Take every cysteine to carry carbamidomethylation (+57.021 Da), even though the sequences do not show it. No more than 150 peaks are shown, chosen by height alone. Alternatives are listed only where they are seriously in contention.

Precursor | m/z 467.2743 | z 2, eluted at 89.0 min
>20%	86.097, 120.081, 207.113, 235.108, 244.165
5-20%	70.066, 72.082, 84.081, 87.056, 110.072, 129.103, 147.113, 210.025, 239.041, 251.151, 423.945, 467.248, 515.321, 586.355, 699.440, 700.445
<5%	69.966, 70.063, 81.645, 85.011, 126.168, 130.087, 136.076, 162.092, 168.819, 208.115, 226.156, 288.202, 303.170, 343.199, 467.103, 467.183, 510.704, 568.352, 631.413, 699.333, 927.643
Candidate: SFLATGLPK [very high]
Elemental formula: C44H72N10O12
Precursor mass error: +1.0 ppm
Protein's organism: Leishmania tarentolae
Neutral mass: 932.534 Da
Annotated peaks: y_1 (147.113), y_2 (244.165), y_5 (515.321), y_6 (586.355), y_7 (699.440), b_2 (235.108), y_1-H2O (129.103), y_1-NH3 (130.087), y_2-H2O (226.156), y_6-H2O (568.352), a_2 (207.113), int LATG (343.199), Imm-P (70.066), Imm-K-NH3 (84.081), Imm-L/I (86.097), Imm-F (120.081), a_2 13C (208.115), y_7 13C (700.445)

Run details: The study covers Leishmania tarentolae and Trypanosoma cruzi cruzi. The enzyme used for digestion was trypsin. Run on Q Exactive.